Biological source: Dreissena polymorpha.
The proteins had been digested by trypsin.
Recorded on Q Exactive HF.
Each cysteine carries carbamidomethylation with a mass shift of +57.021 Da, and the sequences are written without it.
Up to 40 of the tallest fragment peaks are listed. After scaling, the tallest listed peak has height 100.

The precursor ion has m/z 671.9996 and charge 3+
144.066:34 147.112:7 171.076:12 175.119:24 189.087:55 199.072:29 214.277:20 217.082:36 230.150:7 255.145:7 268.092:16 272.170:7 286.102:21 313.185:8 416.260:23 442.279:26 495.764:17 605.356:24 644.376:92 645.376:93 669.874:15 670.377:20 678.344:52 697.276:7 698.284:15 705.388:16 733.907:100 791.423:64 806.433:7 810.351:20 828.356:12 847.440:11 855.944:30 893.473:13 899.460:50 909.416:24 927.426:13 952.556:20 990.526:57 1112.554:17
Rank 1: DTSEDGAETRPGKVEGLPR [99%]
Theoretical neutral mass: 2012.9763 Da; Mass error: +0.3 ppm; Intensity explained: 50%; Bonds covered: 12 of 18; Precursor neutral mass: 2012.977 Da; Order not shown by the fragments: D1-T2, T9-R10, P11-K13, V14-E15, G16-L17
Ions assigned:
733.907: y14^2+
791.423: y15^2+
189.087: a2
899.460: y17^2+
217.082: b2
855.944: y16^2+
199.072: b2-H2O
442.279: y4
175.119: y1
605.356: y11^2+
286.102: b3-H2O
670.377: y6
952.556: y9
705.388: y13^2+
669.874: y12^2+
847.440: y16-NH3^2+
272.170: y2
255.145: y2-NH3